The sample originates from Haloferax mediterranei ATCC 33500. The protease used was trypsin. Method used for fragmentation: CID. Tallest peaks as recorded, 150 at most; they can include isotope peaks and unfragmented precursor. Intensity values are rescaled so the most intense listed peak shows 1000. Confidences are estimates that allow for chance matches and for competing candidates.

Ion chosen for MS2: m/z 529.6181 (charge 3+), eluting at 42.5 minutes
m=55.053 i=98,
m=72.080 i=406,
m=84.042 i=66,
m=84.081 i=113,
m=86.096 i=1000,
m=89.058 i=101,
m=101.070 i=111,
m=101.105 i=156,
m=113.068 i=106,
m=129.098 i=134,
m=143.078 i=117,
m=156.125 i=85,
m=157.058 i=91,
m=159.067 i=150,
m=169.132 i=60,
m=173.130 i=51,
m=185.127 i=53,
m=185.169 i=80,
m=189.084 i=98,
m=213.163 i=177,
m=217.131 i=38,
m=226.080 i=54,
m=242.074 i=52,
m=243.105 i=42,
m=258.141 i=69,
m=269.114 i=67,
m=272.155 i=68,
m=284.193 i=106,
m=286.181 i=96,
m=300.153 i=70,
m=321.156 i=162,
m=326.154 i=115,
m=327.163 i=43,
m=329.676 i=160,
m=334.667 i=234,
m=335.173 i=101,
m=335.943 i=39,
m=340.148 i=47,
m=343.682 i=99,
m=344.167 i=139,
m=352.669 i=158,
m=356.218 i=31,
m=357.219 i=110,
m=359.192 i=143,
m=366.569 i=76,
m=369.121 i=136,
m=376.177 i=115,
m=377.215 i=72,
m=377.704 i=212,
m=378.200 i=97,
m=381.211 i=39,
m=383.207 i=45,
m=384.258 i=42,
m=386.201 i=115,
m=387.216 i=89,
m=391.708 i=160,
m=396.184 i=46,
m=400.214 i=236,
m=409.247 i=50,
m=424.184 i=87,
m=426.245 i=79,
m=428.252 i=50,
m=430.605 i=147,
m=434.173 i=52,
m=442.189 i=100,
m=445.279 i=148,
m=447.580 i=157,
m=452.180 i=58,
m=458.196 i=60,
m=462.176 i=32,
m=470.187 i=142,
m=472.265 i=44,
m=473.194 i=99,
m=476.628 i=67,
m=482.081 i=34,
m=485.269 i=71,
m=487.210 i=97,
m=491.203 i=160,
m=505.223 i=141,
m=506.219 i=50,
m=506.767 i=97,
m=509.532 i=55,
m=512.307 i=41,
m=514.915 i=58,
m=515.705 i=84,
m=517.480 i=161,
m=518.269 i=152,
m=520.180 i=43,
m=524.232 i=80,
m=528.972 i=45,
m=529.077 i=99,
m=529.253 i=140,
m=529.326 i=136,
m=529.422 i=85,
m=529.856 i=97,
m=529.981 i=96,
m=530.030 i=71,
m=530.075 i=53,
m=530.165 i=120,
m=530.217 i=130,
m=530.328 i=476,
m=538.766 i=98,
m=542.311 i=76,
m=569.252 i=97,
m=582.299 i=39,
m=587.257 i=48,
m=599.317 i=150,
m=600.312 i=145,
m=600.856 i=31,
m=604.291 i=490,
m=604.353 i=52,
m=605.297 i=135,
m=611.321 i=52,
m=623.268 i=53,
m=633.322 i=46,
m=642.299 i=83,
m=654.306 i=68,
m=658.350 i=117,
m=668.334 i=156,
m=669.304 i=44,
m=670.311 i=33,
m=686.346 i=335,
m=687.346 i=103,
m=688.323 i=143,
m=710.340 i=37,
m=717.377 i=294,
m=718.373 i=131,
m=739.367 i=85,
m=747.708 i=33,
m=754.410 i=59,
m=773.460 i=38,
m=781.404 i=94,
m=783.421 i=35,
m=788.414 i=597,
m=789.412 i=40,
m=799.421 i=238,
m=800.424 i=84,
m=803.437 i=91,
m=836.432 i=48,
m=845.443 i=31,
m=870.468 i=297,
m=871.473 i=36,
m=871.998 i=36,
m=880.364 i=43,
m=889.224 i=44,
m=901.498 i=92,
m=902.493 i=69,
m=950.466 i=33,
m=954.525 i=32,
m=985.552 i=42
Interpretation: KEVQNSLALVEDNK 0.99
Modified residues: none; Calculated mass: 1585.8312 Da; Backbone bonds with an ion: 10 of 13
Explained peaks:
72.080: immonium V
84.081: immonium K-NH3
86.096: immonium L/I
101.070: immonium Q
185.127: LA internal
258.141: b2
334.667: b6-H2O 2+
343.682: b6 2+
357.219: b3
359.192: y6 2+
376.177: y3
386.201: y7-NH3 2+
391.708: b7-NH3 2+
400.214: b7 2+
485.269: b4
487.210: y4-H2O
505.223: y4
582.299: b5-NH3
587.257: y5-NH3
599.317: b5
604.291: y5
605.297: y5 13C
658.350: a6
668.334: b6-H2O
686.346: b6
687.346: b6 13C
717.377: y6
781.404: b7-H2O
788.414: y7
789.412: y7 13C
799.421: b7
800.424: b7 13C
870.468: b8
871.473: b8 13C
901.498: y8